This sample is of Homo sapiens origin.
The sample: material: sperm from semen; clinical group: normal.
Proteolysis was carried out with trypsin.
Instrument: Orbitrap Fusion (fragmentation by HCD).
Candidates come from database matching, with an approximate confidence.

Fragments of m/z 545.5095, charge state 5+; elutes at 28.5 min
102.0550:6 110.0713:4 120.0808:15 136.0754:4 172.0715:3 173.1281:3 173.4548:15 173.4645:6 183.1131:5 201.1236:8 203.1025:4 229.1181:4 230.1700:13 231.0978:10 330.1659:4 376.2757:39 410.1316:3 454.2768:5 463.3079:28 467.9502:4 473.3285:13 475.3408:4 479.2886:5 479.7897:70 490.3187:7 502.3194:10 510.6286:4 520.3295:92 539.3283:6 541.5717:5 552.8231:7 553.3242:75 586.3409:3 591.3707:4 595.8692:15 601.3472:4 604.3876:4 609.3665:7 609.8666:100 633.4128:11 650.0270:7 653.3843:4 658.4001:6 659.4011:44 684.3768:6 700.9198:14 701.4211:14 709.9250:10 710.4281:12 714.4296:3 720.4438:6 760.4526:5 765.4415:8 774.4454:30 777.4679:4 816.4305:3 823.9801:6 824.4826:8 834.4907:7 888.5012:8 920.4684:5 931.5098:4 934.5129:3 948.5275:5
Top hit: [TMT6plex]-QK[TMT6plex]GADFLVTEVENGGSLGSK[TMT6plex]
How sure: 0.99
Modifications: a TMT 6/10/11-plex tag on the N-terminus, a TMT 6/10/11-plex tag on K2 and a TMT 6/10/11-plex tag on K20; Formula: C111[13C]12H202N27[15N]3O38; Calculated mass: 2722.5110 Da; Precursor error: +0.0 ppm; Share of listed intensity explained: 80%; Cleavages seen: 15 of 19; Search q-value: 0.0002; Protein match: Pyruvate kinase PKM (PKM, P14618); Organism: Homo sapiens; Order taken from the database: Q1-D5
Interpreted peaks:
102.0550 6 imm(E)
110.0713 4 unknown
120.0808 15 imm(F)
136.0754 4 unknown
172.0715 3 internal NG
173.1281 3 internal VT-28
173.4548 15 unknown
173.4645 6 unknown
183.1131 5 internal VT-18
201.1236 8 internal VT
203.1025 4 internal TE-28
229.1181 4 internal EV
230.1700 13 intact tag
231.0978 10 internal TE
330.1659 4 internal VTE
376.2757 39 y1
410.1316 3 unknown
454.2768 5 unknown
463.3079 28 y2
467.9502 4 unknown
473.3285 13 unknown
475.3408 4 unknown
479.2886 5 unknown
479.7897 70 b5^2+
490.3187 7 unknown
502.3194 10 y3-18
510.6286 4 unknown
520.3295 92 y3
539.3283 6 unknown
541.5717 5 unknown
552.8231 7 unknown
553.3242 75 b6^2+
586.3409 3 unknown
591.3707 4 unknown
595.8692 15 unknown
601.3472 4 b7-17^2+
604.3876 4 unknown
609.3665 7 unknown
609.8666 100 b7^2+
633.4128 11 y4
650.0270 7 unknown
653.3843 4 unknown
658.4001 6 unknown
659.4011 44 b8^2+
684.3768 6 unknown
700.9198 14 b9-18^2+
701.4211 14 b9-18^2+ 13C
709.9250 10 b9^2+
710.4281 12 b9^2+ 13C
714.4296 3 unknown
720.4438 6 y5
760.4526 5 unknown
765.4415 8 b10-18^2+
774.4454 30 b10^2+
777.4679 4 y6
816.4305 3 unknown
823.9801 6 b11^2+
824.4826 8 b11^2+ 13C
834.4907 7 y7
888.5012 8 b12^2+
920.4684 5 unknown
931.5098 4 y8-17
934.5129 3 unknown
948.5275 5 y8